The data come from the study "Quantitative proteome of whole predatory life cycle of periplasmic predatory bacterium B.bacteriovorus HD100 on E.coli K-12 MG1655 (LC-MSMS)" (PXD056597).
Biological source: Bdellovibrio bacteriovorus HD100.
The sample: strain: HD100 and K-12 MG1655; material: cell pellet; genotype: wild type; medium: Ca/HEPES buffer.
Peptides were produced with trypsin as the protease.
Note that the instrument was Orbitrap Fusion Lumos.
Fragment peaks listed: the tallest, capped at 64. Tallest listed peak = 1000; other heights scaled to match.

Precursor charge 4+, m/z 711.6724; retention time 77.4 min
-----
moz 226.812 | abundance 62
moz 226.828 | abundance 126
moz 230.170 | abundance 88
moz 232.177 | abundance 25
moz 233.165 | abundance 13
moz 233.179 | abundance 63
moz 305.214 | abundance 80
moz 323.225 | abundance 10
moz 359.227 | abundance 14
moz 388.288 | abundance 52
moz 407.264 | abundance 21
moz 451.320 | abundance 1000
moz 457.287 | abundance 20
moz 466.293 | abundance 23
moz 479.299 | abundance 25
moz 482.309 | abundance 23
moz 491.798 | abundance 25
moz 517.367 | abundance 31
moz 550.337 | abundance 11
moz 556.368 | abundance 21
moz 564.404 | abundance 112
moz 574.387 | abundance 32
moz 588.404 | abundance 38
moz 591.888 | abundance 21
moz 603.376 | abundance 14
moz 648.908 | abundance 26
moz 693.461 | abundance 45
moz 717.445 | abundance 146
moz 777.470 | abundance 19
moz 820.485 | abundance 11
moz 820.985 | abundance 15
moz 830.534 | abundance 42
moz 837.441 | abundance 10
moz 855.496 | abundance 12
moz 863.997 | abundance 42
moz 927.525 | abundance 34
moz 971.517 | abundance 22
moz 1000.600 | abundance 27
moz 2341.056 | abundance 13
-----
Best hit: (tmtpro)-LVAEITSVSSQQNADK(tmtpro)LK(tmtpro) (prob. 99%)
Mods: a TMTpro tag on the N-terminus, a TMTpro tag on K16 and a TMTpro tag on K18; Elemental formula: C106[13C]21H218N26[15N]6O39; Explained intensity: 67%; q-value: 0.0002; Source protein: Lipoprotein (Bd0415, Q6MQP5); Residues: 164-181; Precursor neutral mass: 2842.660 Da
Matched peaks: 451.32 is y1 +K(tmtpro) | 564.40 is y2 +L | 556.37 is y4++ +DK(tmtpro) | 591.89 is y5++ +A | 648.91 is y6++ +N | 820.49 is y9++ +SQQ | 864.00 is y10++ +S | 517.37 is b2 +(tmtpro)-LV | 588.40 is b3 +A | 717.45 is b4 +E | 830.53 is b5 +I | 1000.60 is b7-H2O | 305.21 is whole tag | 820.99 is y9++ M+1